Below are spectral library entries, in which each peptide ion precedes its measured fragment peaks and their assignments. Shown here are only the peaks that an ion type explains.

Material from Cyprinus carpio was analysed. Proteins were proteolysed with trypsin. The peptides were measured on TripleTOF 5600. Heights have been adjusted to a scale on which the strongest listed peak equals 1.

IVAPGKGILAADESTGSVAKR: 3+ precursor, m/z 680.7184
  1756.959;0.551 <y18>
  1474.790;0.195 <y15>
  1304.680;0.582 <y13>
  1191.588;0.628 <y12>
  1120.547;0.521 <y11>
  1049.510;0.697 <y10>
  934.488;0.411 <y9>
  916.470;0.178 <y9-H2O>
  914.496;0.769 <y19++>
  805.446;1.000 <y8>
  718.418;0.735 <y7>
  617.364;0.890 <y6>
  610.004;0.253 <y19+++>
  566.370;0.178 <b6>
  403.234;0.182 <y8++>
  374.253;0.218 <y3>
  283.173;0.339 <internal PGK>
  213.161;0.814 <b2>
  185.165;0.554 <a2>
  175.116;0.337 <y1>
Match probability: 0.99